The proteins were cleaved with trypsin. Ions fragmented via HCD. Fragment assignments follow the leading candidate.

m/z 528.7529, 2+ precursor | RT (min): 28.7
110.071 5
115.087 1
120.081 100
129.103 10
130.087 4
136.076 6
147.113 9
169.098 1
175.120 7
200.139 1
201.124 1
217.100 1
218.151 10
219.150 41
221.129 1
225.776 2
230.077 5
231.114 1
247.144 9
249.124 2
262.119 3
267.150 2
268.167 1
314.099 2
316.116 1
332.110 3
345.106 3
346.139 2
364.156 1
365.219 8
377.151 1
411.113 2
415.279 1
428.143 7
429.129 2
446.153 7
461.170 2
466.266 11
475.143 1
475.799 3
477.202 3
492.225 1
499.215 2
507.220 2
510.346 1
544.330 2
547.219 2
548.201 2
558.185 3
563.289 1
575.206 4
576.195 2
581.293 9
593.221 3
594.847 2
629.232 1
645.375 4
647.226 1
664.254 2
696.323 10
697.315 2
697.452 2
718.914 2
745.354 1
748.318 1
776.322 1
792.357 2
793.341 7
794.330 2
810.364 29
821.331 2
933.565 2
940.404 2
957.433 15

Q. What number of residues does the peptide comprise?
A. Peptide length = 9 residues.

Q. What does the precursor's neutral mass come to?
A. Taking the proton mass 1.00728 off the m/z and then multiplying by 2 gives 1055.491 Da.

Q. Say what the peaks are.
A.
| m/z | ion |
|---|---|
| 147.113 | y1 +K |
| 218.151 | y2 +A |
| 365.219 | y3 +F |
| 466.266 | y4 +T |
| 581.293 | y5 +D |
| 696.323 | y6 +D |
| 810.364 | y7 +N |
| 957.433 | y8 +F |
| 247.144 | b2 +VF |
| 129.103 | y1-H2O |
| 130.087 | y1-NH3 |
| 200.139 | y2-H2O |
| 201.124 | y2-NH3 |
| 563.289 | y5-H2O |
| 792.357 | y7-H2O |
| 793.341 | y7-NH3 |
| 940.404 | y8-NH3 |
| 219.150 | a2 |
| 221.129 | int(TF-CO) |
| 230.077 | int(ND) |
| 231.114 | int(TF-H2O) |
| 249.124 | int(TF) |
| 262.119 | int(FN) |
| 314.099 | int(DDT-H2O) |
| 332.110 | int(DDT) |
| 345.106 | int(NDD) |
| 446.153 | int(NDDT) |
| 120.081 | imm F |

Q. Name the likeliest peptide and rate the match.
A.
- VFNDDTFAK	0.99

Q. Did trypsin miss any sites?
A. Zero missed sites.

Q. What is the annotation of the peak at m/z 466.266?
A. m/z 466.266 is labelled y4, which refers to the last 4 residues (TFAK), charge 1+.